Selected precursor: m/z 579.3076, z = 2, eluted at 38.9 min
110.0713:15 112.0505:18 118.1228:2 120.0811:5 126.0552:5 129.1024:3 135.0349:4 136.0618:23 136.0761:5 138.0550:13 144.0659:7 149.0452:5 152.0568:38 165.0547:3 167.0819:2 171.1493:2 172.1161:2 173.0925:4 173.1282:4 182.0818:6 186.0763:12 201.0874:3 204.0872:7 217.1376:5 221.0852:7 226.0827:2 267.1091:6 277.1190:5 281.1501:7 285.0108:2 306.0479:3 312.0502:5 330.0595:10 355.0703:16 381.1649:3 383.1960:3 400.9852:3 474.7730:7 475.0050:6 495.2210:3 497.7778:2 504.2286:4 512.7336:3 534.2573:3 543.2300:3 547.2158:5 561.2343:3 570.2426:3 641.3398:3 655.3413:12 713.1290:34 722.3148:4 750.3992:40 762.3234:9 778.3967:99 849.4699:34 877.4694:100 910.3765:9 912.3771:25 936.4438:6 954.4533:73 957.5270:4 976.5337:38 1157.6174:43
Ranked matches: {"AEQGRVHVVY": 0.98}
Mods: none; Theoretical neutral mass: 1156.5989 Da; Cleavages seen: 5 of 9; Protein: A disintegrin and metalloproteinase with thrombospondin motifs 2 (ADAMTS2, O95450); Residues: 203-212; Protein's organism: Homo sapiens; Neutral mass: 1156.601 Da; Stretches of unproven order: A1-E2, Q3-V6
Peak labels:
m/z 110.0713: immonium H
m/z 136.0761: immonium Y
m/z 173.0925: a_2
m/z 182.0818: y_1
m/z 201.0874: b_2
m/z 281.1501: y_2
m/z 641.3398: b_6
m/z 750.3992: a_7
m/z 778.3967: b_7
m/z 849.4699: a_8
m/z 877.4694: b_8
m/z 957.5270: y_8
m/z 976.5337: b_9

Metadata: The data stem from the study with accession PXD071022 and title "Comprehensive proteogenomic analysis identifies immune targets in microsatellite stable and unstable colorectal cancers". The biological material was derived from Homo sapiens. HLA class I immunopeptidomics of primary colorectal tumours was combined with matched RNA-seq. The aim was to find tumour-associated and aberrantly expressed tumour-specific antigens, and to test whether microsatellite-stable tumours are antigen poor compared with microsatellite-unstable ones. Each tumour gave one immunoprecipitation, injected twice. Recorded for this sample: material: primary tumor tissue (rectum); clinical group: rectum adenocarcinoma; extract: HLA class I peptides (W6/32 immunoprecipitation). The peptides were measured without protease digestion. Run on Orbitrap Ascend.